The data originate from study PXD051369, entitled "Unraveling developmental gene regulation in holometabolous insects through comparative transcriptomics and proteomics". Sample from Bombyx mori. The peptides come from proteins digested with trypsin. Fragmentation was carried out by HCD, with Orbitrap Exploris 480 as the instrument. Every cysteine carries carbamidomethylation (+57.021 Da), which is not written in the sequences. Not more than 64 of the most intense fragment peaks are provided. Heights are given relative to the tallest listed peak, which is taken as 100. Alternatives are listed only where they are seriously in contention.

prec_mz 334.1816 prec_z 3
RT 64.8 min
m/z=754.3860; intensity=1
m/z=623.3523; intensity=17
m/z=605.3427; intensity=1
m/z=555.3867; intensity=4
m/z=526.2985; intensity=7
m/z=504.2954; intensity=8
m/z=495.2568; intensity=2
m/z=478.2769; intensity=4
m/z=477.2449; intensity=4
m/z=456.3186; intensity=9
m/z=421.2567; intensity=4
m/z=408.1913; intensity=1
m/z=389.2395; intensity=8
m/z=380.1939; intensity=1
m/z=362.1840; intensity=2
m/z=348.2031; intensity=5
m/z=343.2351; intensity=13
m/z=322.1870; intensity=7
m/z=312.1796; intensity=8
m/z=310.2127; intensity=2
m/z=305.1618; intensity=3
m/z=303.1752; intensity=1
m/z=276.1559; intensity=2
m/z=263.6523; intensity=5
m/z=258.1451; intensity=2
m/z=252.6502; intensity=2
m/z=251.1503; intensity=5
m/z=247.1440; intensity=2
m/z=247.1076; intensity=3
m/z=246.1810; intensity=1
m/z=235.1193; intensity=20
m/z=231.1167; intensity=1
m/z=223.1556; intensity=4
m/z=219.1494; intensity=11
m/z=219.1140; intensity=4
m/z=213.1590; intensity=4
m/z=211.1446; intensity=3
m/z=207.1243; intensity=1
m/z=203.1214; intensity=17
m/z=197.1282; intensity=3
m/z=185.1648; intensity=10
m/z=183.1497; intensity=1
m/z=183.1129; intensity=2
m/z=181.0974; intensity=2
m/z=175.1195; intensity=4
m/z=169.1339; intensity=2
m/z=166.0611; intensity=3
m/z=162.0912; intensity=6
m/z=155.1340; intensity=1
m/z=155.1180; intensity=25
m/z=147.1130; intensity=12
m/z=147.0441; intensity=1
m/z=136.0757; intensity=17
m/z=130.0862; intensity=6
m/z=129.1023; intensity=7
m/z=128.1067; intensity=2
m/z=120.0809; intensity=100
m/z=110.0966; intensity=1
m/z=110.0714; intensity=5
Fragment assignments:
- 147.1130: y1 +K
- 276.1559: y2 +E
- 389.2395: y3 +I
- 526.2985: y4 +H
- 263.6523: y4 2+
- 623.3523: y5 +P
- 312.1796: y5 2+
- 754.3860: y6 +M
- 247.1440: b2 +FV
- 129.1023: y1-H2O
- 130.0862: y1-NH3
- 258.1451: y2-H2O
- 605.3427: y5-H2O
- 303.1752: y5-H2O 2+
- 219.1494: a2
- 203.1214: int VM-CO
- 207.1243: int PH-CO
- 223.1556: int HI-CO
- 231.1167: int VM
- 235.1193: int PH
- 251.1503: int HI
- 348.2031: int PHI
- 362.1840: int HIE-H2O
- 380.1939: int HIE
- 477.2449: int PHIE
- 110.0714: immonium H
- 120.0809: immonium F
Ranked matches:
- FVMPHIEK: 0.99
Monoisotopic mass: 999.5212 Da | Precursor error: +1.8 ppm | Share of listed intensity explained: 62% | Bonds covered: 6 of 7 | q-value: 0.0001 | Residues the ladder does not order: F1-V2